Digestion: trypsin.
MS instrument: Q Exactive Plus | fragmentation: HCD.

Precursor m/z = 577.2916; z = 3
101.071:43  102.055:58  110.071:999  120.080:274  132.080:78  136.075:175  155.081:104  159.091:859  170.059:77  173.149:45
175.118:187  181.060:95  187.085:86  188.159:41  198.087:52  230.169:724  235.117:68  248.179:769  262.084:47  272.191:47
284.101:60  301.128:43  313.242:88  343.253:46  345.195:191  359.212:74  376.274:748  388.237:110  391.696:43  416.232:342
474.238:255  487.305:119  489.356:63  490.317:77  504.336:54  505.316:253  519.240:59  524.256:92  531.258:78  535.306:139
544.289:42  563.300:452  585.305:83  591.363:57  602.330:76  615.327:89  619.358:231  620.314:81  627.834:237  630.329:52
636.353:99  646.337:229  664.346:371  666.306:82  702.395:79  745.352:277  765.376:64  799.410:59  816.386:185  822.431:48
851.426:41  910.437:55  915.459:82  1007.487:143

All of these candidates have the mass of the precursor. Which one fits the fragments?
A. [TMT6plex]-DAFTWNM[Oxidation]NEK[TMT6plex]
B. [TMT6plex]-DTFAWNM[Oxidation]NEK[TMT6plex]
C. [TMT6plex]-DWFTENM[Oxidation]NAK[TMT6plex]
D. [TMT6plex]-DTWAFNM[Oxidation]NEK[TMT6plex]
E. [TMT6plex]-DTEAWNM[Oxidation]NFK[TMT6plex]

Which one? A, [TMT6plex]-DAFTWNM[Oxidation]NEK[TMT6plex]. Matches among the b and y ions: 7 for A, 5 for B, 3 for C, 4 for D and 3 for E.

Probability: 0.99
Ion assignments: 159.091 -> immonium W, 376.274 -> y1+, 230.169 -> intact tag, 563.300 -> b3+, 664.346 -> b4+, 416.232 -> b2+, 120.080 -> immonium F, 505.316 -> y2+, 619.358 -> y3+, 646.337 -> b4-H2O+, 345.195 -> b1+, 535.306 -> a3+, 487.305 -> y2-H2O+, 388.237 -> a2+, 636.353 -> a4+, 702.395 -> y4-CH4SO+, 602.330 -> y3-NH3+, 102.055 -> immonium E, 262.084 -> int NM[Oxidation], 301.128 -> int WN